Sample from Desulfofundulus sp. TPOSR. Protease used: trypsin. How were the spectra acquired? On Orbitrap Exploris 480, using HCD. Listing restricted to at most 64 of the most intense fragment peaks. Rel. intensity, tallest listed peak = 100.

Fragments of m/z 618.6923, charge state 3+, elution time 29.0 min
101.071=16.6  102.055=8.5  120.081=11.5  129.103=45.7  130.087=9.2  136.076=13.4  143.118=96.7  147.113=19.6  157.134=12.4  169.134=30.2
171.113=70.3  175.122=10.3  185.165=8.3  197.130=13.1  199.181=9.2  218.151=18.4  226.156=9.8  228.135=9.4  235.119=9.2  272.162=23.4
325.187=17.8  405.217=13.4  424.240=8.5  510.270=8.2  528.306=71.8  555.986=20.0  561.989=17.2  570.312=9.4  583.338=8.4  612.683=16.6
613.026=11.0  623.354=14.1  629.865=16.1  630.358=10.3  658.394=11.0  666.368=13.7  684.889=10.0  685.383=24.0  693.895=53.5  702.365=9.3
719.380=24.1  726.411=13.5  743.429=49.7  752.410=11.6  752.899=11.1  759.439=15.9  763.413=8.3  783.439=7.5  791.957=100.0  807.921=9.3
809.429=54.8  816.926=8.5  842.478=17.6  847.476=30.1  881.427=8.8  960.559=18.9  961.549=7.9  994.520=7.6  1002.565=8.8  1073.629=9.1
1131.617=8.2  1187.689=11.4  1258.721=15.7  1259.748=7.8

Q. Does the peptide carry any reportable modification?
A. No, nothing to report.

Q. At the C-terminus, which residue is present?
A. Lysine, written K.

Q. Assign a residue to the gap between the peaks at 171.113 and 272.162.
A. A difference of 101.049 is observed; it matches threonine (T), residue mass 101.048.

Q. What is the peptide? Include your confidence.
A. GLTPVQANILKQEMLAK, confident

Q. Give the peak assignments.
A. y1+ +K (147.113); y2+ +A (218.151); y6+ (719.380); y7+ +K (847.476); y7++ (424.240); y8+ +L (960.559); y10+ +NI (1187.689); y11+ +A (1258.721); y11++ (629.865); y12++ +Q (693.895); y13++ +V (743.429); y14++ +P (791.957); y14+++ (528.306); y15++ +T (842.478); y15+++ (561.989); b2+ +GL (171.113); b3+ +T (272.162); y1-H2O+ (129.103); y1-NH3+ (130.087); y12-H2O++ (684.889); y12-NH3++ (685.383); y14-NH3++ (783.439); b8-H2O+ (763.413); a2+ (143.118); precursor-H2O+++ (612.683); int PV-CO (169.134); int PV (197.130); int VQ (228.135); int PVQ (325.187); int PVQAN (510.270); int PVQANI (623.354); immonium Q (101.071); immonium E (102.055)